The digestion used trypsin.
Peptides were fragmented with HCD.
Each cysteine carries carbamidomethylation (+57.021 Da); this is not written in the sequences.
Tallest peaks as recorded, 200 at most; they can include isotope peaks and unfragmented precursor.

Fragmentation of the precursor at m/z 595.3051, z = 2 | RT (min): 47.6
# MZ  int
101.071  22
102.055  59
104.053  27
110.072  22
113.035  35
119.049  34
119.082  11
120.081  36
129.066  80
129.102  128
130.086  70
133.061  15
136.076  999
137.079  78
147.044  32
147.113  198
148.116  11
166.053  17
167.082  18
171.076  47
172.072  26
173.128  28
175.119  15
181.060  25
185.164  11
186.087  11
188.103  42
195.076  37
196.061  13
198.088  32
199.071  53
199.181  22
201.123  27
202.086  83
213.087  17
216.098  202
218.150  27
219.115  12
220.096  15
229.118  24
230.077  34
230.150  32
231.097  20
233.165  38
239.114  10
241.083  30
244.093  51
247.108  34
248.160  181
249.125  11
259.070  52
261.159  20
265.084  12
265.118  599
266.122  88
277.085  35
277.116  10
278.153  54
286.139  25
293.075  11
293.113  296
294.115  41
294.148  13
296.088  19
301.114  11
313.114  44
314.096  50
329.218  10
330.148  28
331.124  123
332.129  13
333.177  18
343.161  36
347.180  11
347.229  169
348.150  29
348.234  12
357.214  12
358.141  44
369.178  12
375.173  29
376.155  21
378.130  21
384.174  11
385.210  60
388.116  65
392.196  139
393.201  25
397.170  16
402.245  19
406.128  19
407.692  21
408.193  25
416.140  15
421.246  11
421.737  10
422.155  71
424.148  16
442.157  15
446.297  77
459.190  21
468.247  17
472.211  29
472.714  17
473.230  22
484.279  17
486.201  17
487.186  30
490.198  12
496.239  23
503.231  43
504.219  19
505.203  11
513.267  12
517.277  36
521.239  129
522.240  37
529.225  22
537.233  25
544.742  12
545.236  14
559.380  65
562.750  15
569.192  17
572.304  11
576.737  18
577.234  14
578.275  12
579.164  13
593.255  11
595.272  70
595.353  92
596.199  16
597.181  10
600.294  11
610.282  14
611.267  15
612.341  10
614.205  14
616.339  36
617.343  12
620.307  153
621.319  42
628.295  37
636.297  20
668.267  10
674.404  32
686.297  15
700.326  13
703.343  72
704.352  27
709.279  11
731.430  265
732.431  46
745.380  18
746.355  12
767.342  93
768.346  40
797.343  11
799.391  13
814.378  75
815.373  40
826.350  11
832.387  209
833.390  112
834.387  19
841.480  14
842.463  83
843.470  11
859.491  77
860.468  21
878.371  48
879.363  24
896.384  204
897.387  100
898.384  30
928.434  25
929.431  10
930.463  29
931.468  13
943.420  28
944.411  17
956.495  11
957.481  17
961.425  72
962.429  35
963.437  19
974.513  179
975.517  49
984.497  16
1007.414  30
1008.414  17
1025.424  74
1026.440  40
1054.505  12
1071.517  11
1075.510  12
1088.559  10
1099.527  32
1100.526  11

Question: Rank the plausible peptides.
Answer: TNDQGDLVVTK
Assignment confidence: very high

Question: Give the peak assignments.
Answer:
ion	m/z
y7	731.430
b2	216.098
y1	147.113
y2	248.160
y9	974.513
y3	347.229
y1-H2O	129.102
b3	331.124
y8-NH3	842.463
y4	446.297
y8	859.491
y1-NH3	130.086
y5	559.380
internal GDLV	385.210
b2-NH3	199.071
b3-NH3	314.096
y9 M+1	975.517
y7 M+1	732.431
b3-H2O	313.114
a2	188.103
b2-H2O	198.088
y2-H2O	230.150
y6	674.404
internal GDL	286.139
imm. Q	101.071
y9-NH3	957.481
internal DQGD	416.140
b4-NH3	442.157
y8-H2O	841.480
b6-NH3	614.205
b3 M+1	332.129
y3 M+1	348.234
y7-H2O²⁺	357.214
y8-NH3 M+1	843.470
y9-H2O	956.495
internal DQG	301.114
y8-H2O²⁺	421.246
b8-NH3	826.350
y1 M+1	148.116
y8-NH3²⁺	421.737
y10	1088.559
y3-H2O	329.218
Another precursor seems to contribute: EEANEVDNLR, charge 2, m/z 594.78; its peaks: y1 175.119, y3 402.245, y4 517.277, y5 616.339, y6 745.380, y8 930.463